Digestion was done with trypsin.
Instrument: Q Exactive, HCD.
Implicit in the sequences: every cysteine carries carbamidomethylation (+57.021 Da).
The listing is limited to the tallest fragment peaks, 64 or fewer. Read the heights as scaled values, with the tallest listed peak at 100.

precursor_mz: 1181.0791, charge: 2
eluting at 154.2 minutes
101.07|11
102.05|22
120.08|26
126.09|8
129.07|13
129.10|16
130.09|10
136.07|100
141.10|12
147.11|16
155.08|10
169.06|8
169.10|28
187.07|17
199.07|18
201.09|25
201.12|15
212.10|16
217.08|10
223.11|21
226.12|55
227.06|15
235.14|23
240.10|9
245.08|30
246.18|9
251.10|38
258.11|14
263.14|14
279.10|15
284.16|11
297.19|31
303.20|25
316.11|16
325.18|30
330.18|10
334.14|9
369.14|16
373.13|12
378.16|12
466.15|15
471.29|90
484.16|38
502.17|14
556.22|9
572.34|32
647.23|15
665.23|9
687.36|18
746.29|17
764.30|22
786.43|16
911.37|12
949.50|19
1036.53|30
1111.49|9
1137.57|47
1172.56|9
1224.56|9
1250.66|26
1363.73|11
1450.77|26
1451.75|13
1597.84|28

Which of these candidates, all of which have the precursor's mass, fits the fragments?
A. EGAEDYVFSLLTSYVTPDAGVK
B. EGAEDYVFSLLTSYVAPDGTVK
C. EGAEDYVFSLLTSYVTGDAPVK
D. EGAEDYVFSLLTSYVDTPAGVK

Choose D, EGAEDYVFSLLTSYVDTPAGVK. Counting the matched b and y ions gives 20 for A, 19 for B, 19 for C and 22 for D.

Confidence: 0.99
Fragment annotation: 101.07: int(GA-CO), 102.05: a1, 120.08: immonium F, 129.07: int(GA), 129.10: y1-H2O, 130.09: y1-NH3, 136.07: immonium Y, 141.10: int(PA-CO), 147.11: y1, 169.06: b2-H2O, 169.10: int(PA), 187.07: b2, 199.07: int(DT-H2O), 201.09: int(AE), 201.12: int(SL), 217.08: int(DT), 223.11: int(SY-CO), 226.12: int(PAG), 227.06: int(ED-H2O), 235.14: int(YV-CO), 240.10: b3-H2O, 245.08: int(ED), 246.18: y2, 251.10: int(SY), 258.11: b3, 263.14: int(YV), 279.10: int(DY), 303.20: y3, 316.11: int(AED), 325.18: int(PAGV), 369.14: b4-H2O, 373.13: int(GAED), 378.16: int(DYV), 471.29: y5, 484.16: b5-H2O, 502.17: b5, 572.34: y6, 647.23: b6-H2O, 665.23: b6, 687.36: y7, 746.29: b7-H2O, 764.30: b7, 786.43: y8, 911.37: b8, 949.50: y9, 1036.53: y10, 1111.49: b10, 1137.57: y11, 1172.56: precursor-NH3²⁺, 1224.56: b11, 1250.66: y12, 1363.73: y13, 1450.77: y14, 1597.84: y15